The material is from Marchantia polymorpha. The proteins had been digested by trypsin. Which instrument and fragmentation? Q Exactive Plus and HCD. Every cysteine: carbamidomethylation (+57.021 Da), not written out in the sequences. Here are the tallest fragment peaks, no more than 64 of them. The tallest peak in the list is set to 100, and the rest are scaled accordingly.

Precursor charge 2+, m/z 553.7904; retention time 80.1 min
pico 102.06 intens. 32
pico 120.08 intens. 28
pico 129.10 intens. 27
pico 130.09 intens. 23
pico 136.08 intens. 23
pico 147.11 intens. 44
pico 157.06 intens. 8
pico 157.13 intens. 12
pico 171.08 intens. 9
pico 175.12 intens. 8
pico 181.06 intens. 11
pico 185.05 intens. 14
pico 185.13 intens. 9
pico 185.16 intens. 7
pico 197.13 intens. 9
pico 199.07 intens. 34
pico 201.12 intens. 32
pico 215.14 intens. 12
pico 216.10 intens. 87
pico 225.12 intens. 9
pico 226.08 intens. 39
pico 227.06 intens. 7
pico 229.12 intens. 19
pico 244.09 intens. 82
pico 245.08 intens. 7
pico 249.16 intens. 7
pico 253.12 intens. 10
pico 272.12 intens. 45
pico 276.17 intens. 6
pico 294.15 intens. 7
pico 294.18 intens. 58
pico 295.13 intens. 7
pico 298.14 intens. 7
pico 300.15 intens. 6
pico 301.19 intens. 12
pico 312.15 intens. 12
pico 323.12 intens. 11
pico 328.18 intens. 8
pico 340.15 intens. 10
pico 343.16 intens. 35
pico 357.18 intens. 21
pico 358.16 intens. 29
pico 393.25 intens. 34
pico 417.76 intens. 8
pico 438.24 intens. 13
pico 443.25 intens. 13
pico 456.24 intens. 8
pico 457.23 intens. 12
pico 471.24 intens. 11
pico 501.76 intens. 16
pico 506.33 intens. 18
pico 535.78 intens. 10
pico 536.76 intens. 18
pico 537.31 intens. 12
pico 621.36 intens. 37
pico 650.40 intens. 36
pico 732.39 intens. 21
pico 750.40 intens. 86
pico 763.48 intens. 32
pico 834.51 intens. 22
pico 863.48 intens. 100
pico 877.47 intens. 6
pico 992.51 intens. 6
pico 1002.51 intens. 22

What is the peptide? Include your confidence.
NELEDIVFK
Confidence: high

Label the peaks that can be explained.
102.06,imm. E
120.08,imm. F
129.10,y1-H2O
130.09,y1-NH3
147.11,y1
201.12,internal DI-CO
216.10,a2
226.08,b2-H2O
227.06,b2-NH3
229.12,internal DI
244.09,b2
245.08,internal ED
276.17,y2-H2O
294.18,y2
328.18,internal DIV
340.15,b3-NH3
357.18,b3
358.16,internal LED
393.25,y3
457.23,internal EDIV
471.24,internal LEDI
506.33,y4
621.36,y5
732.39,y6-H2O
750.40,y6
863.48,y7

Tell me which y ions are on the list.
y1, y2, y3, y4, y5, y6 and y7.